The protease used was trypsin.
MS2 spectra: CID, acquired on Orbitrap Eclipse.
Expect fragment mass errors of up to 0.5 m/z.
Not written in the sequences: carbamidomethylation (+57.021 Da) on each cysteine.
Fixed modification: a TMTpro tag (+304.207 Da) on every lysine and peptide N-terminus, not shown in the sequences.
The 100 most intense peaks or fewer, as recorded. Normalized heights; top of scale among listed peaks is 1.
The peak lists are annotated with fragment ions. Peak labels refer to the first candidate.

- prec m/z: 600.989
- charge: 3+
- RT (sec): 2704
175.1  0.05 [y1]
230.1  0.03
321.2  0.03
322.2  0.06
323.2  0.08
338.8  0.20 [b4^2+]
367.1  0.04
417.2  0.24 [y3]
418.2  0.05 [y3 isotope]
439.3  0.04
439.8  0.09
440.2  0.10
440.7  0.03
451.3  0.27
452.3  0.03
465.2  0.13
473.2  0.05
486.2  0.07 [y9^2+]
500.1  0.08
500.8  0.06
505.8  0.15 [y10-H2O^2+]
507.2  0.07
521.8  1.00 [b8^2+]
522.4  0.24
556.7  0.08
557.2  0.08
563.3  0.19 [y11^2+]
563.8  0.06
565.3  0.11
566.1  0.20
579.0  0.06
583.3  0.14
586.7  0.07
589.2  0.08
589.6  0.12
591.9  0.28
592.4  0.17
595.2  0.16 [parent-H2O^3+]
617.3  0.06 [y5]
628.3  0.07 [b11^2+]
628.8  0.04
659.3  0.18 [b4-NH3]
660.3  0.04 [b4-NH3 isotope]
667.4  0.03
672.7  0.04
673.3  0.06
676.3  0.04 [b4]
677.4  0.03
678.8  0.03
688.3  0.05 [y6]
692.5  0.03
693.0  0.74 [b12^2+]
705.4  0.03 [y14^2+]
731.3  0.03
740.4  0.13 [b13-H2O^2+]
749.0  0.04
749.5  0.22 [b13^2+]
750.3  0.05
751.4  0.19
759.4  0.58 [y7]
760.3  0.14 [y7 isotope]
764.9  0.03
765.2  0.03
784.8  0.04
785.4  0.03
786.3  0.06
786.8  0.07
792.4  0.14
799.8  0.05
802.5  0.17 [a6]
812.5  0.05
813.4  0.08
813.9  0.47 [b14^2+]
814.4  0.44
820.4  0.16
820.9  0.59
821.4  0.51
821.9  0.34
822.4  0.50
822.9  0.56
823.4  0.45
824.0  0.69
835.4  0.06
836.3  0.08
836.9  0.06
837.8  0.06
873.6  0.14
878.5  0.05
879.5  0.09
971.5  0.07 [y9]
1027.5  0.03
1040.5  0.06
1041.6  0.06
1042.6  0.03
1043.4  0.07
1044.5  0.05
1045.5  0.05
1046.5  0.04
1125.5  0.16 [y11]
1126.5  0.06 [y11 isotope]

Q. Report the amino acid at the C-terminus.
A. Arginine, i.e. R.

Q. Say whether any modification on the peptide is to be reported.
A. No, nothing to report.

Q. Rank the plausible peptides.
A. SGARPGPDAAAELER - very high

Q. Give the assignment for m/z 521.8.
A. The peak at m/z 521.8 is the ion b8^2+, which here means the first 8 residues (SGARPGPD), charge 2+.

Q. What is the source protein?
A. Putative integral membrane protein (KY5_2710, A0A291Q851), residues 461 to 475.

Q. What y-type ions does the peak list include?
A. y1, y3, y5, y6, y7, y9, y11 and y14.